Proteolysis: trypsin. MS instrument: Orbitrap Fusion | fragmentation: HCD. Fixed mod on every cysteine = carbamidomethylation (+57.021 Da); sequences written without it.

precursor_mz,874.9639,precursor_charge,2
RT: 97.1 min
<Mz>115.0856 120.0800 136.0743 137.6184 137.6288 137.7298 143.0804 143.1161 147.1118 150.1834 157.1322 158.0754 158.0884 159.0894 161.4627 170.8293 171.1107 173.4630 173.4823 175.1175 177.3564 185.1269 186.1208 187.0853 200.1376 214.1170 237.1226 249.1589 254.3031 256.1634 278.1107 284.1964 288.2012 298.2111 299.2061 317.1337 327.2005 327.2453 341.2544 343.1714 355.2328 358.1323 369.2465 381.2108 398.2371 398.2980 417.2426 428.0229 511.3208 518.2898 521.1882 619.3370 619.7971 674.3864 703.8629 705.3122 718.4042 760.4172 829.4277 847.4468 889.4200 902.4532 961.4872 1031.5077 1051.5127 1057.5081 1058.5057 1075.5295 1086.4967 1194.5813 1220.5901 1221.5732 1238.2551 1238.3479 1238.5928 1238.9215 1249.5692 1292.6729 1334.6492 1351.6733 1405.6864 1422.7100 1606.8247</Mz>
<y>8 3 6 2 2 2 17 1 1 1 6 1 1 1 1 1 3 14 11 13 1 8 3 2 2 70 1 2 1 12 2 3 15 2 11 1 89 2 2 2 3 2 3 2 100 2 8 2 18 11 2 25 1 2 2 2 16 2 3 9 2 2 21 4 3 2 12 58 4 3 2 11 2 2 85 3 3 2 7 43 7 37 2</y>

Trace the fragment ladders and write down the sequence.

In neutral form, the 2+ precursor at m/z 874.9639 has a mass of 1747.913 Da.

Start at 19.018 (water plus a proton) and follow the y series from the C-terminus:
y1 175.1175: +156.0997 = R
y2 288.2012: +113.0837 = L/I
y3 417.2426: +129.0414 = E
y4 518.2898: +101.0472 = T
y5 619.3370: +101.0472 = T
y6 718.4042: +99.0672 = V
y7 847.4468: +129.0426 = E
y8 961.4872: +114.0404 = N
y9 1075.5295: +114.0423 = N
y10 1238.5928: +163.0633 = Y
y11 1351.6733: +113.0805 = L/I
y12 1422.7100: +71.0367 = A
y14 1606.8247: +184.1147 = a gap that fits A + L/I (order open)
Subtract the last y ion from the whole peptide (MH+): 142.10 = a gap of unknown composition

From the N-terminus, the b series, with one proton (1.007) as its origin:
b? 143.0804: +142.0731 = possibly A + A
b? 214.1170: +71.0366 = A
b? 327.2005: +113.0835 = L/I
b? 398.2371: +71.0366 = A
b? 511.3208: +113.0837 = L/I
b? 674.3864: +163.0656 = Y
b? 1031.5077: +357.1213 = a gap of unknown composition

The steps fix (142.0731 Da)ALALYNNEVTTELR, where a mass stands for residues that they leave open. Each L may be isoleucine.

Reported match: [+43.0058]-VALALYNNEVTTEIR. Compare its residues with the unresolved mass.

142.0731 = [+43.0058]-V (calculated 142.074)
The peptide's calculated mass is 1747.910 Da.

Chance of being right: 90%
Marked peaks:
- b4, 398.2371
- b3, 327.2005
- y10, 1238.5928
- b2, 214.1170
- y9, 1075.5295
- y11, 1351.6733
- y12, 1422.7100
- y5, 619.3370
- y8, 961.4872
- b5, 511.3208
- b1, 143.0804
- y6, 718.4042
- y2, 288.2012
- y1, 175.1175
- y9-NH3, 1058.5057
- int ALA, 256.1634
- y4, 518.2898
- y10-NH3, 1221.5732
- a3, 299.2061
- y7, 847.4468
- a1, 115.0856
- y3, 417.2426
- int AL, 185.1269
- y12-NH3, 1405.6864
- y11-NH3, 1334.6492
- immonium Y, 136.0743
- int AL-CO, 157.1322
- b9, 1031.5077
- int ALAL, 369.2465
- y7-H2O, 829.4277
- a2, 186.1208
- y10-H2O, 1220.5901
- y14, 1606.8247
- b6, 674.3864
- int LAL, 298.2111
- int NNE, 358.1323
- int YN, 278.1107
- y10²⁺, 619.7971